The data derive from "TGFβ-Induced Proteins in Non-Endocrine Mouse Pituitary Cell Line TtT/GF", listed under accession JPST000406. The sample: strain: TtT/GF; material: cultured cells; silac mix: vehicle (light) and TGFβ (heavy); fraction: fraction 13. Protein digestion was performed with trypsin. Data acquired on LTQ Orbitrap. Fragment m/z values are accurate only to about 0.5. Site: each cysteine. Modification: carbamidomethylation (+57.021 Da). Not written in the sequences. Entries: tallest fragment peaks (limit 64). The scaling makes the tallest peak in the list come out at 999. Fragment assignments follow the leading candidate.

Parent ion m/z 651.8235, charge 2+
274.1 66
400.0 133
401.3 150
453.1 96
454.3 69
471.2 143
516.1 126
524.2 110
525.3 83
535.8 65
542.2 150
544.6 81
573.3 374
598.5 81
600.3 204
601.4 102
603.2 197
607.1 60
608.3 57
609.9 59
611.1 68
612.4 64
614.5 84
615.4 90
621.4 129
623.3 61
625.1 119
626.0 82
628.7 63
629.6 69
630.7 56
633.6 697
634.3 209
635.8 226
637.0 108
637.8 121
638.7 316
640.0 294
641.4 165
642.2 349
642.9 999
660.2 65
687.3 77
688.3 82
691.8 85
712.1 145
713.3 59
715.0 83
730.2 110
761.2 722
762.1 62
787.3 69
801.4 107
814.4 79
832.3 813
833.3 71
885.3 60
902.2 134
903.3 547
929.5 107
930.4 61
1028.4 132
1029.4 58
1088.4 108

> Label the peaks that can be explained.
516.1 (y4), 573.3 (y5), 660.2 (y6), 761.2 (y7), 832.3 (y8), 903.3 (y9), 1088.4 (y11), 544.6 (y11²⁺), 400.0 (b4), 471.2 (b5), 542.2 (b6), 730.2 (b8), 787.3 (b9), 902.2 (b10), 814.4 (y8-H2O), 453.1 (b5-H2O), 524.2 (b6-H2O), 642.9 (parent-H2O²⁺), 762.1 (y7+i), 833.3 (y8+i)

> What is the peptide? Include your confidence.
LTNAAATSGDGYR(+6)
Match confidence: 99%

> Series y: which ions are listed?
y4, y5, y6, y7, y8, y9 and y11.

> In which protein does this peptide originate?
Prolyl 3-hydroxylase 1 (P3h1, Q3V1T4), residues 492 to 504.

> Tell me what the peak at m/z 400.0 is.
The signal at m/z 400.0 is annotated b4: the first 4 residues (LTNA), charge 1+.

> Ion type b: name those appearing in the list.
b4, b5, b6, b8, b9 and b10.